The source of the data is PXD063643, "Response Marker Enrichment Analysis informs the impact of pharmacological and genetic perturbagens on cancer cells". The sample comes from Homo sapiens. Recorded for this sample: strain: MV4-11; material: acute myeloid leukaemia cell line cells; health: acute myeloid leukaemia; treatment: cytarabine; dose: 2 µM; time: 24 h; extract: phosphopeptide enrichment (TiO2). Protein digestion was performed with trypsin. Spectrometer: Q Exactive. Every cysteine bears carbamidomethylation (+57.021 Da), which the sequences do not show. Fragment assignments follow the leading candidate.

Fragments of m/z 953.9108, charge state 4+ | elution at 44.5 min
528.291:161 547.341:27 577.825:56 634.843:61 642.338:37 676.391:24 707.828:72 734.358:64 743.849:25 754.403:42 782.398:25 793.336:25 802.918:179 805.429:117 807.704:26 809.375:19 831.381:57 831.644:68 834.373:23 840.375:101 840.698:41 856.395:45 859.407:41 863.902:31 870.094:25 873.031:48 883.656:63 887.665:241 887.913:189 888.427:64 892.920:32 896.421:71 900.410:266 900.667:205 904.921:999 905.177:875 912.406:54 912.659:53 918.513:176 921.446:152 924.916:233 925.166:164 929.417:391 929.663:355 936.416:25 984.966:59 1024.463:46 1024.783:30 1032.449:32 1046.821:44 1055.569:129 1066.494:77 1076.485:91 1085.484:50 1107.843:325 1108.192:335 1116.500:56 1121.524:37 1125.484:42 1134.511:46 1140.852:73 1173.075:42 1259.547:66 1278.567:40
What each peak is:
| m/z | ion |
|---|---|
| 547.341 | y5 |
| 676.391 | y6 |
| 805.429 | y7 |
| 918.513 | y8 |
| 1055.569 | y9 |
| 528.291 | y9++ |
| 577.825 | y10++ |
| 642.338 | y11++ |
| 1121.524 | y28+++ |
| 734.358 | y13-H3PO4++ |
| 856.395 | y15-H3PO4++ |
| 984.966 | y17-H3PO4++ |
| 1066.494 | y18-H3PO4++ |
| 707.828 | b13-H3PO4++ |
| 929.417 | precursor-H3PO4++++ |
| 929.663 | precursor-H3PO4++++ iso1 |
Possible sequences:
1. S[Phospho]PEGEQEDRPGLHAYEKEDS[Phospho]DEVHLEELSLSK, good, 85%
PTMs: phosphorylation on S1 and phosphorylation on S20
Chemical formula: C154H240N42O67P2
Intensity explained: 24%
Backbone bonds with an ion: 8 of 31
Protein: Lymphocyte-specific protein 1 (LSP1, P33241)
Residues whose order the peaks leave open: S1-G4, E5-D21, L28-K32